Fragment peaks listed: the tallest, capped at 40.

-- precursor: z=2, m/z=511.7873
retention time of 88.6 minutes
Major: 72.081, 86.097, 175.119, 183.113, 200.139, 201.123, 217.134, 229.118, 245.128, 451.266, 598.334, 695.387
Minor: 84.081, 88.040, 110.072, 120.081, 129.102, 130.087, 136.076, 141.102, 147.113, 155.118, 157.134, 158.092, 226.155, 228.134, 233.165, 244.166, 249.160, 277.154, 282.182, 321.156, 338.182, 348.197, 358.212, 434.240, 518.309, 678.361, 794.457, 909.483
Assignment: LDVPFIYR
Certainty: 99%
Modifications: none | Calculated mass: 1021.5597 Da | Precursor mass error: +0.4 ppm | Bond coverage: 7 of 7 | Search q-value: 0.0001
Marked peaks: 72.08 [imm. V] | 86.10 [imm. L/I] | 88.04 [imm. D] | 120.08 [imm. F] | 136.08 [imm. Y] | 158.09 [y1-NH3] | 175.12 [y1] | 201.12 [a2] | 217.13 [int PF-CO] | 229.12 [b2] | 245.13 [int PF] | 249.16 [int IY-CO] | 277.15 [int IY] | 321.16 [y2-NH3] | 338.18 [y2] | 348.20 [y5^2] | 358.21 [int PFI] | 434.24 [y3-NH3] | 451.27 [y3] | 598.33 [y4] | 678.36 [y5-NH3] | 695.39 [y5] | 794.46 [y6] | 909.48 [y7]

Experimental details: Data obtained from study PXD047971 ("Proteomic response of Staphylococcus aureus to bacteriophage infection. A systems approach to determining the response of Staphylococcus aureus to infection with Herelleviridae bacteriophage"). Organism: Staphylococcus aureus. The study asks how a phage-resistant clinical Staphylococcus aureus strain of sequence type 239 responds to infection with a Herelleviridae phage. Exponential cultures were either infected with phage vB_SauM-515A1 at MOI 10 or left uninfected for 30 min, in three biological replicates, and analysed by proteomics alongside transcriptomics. Cleaved with trypsin. Mass spectrometer used: Q Exactive HF.